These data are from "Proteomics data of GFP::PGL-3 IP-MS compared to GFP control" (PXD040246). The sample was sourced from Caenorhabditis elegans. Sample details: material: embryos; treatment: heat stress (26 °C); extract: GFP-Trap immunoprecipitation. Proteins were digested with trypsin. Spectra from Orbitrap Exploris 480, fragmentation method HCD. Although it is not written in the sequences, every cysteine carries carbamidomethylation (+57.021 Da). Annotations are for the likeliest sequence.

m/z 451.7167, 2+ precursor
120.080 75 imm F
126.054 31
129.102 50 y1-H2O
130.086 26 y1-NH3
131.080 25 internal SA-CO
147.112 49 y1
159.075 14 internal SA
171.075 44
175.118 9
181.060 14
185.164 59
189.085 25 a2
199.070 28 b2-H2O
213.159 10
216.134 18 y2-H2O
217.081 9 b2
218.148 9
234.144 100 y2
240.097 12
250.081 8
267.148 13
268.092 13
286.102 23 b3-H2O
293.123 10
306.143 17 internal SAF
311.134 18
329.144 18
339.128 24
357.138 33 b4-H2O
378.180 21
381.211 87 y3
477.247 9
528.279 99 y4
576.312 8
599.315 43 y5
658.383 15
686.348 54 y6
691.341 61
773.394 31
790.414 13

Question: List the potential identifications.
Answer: {"ESSAFFSK": 0.99}

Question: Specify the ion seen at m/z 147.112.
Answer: The peak at m/z 147.112 comes from y1, that is, the last residue (K), charge 1+.

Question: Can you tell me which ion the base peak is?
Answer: The peak at m/z 234.144 comes from y2, that is, the last 2 residues (SK), charge 1+.

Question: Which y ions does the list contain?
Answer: y1, y2, y3, y4, y5 and y6.

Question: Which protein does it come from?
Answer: Arf-GAP with ANK repeat and PH domain-containing protein cnt-1 (cnt-1, Q9XXH8), residues 211 to 218.